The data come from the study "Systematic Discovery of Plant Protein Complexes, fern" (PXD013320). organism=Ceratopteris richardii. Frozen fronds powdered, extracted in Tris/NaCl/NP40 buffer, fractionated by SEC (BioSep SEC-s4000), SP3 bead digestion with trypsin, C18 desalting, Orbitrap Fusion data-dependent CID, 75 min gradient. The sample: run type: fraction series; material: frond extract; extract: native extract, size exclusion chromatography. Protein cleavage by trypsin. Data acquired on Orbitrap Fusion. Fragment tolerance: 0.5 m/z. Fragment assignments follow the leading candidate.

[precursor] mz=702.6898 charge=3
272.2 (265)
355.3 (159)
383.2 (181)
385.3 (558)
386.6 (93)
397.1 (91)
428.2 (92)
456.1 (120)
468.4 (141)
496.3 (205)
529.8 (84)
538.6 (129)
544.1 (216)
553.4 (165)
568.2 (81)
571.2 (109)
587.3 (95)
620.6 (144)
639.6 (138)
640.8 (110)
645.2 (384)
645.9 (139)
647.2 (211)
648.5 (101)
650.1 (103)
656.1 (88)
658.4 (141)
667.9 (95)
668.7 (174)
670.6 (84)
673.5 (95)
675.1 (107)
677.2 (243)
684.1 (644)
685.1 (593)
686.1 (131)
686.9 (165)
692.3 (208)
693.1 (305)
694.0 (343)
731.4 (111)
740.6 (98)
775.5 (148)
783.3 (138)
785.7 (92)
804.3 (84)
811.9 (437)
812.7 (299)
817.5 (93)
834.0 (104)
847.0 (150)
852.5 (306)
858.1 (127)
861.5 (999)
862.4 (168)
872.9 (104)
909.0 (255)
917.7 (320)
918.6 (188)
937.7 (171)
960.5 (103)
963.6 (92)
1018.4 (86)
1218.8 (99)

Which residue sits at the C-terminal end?
R = arginine.

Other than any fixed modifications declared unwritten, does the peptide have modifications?
No, there is none to report.

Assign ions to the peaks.
* 272.2 = y2 +PR
* 385.3 = y3 +L
* 647.2 = y5 +YV
* 775.5 = y6 +Q
* 639.6 = y10^2
* 675.1 = y11^2 +A
* 731.4 = y12^2 +L
* 817.5 = y14^2 +AT
* 544.1 = b6
* 645.2 = b7 +T
* 960.5 = b10 +LAM
* 811.9 = b15^2
* 861.5 = b16^2 +V
* 917.7 = b17^2 +L
* 456.1 = b5-17
* 852.5 = b16-18^2 or y15^2

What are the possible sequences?
GDTQAATLAMEELQYVLPR
Probability: 99%
Alternative assignments: none in contention

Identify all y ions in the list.
y2, y3, y5, y6, y10, y11, y12 and y14.

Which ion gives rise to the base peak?
m/z 861.5 is due to b16^2, that is, the first 16 residues (GDTQAATLAMEELQYV), charge 2+.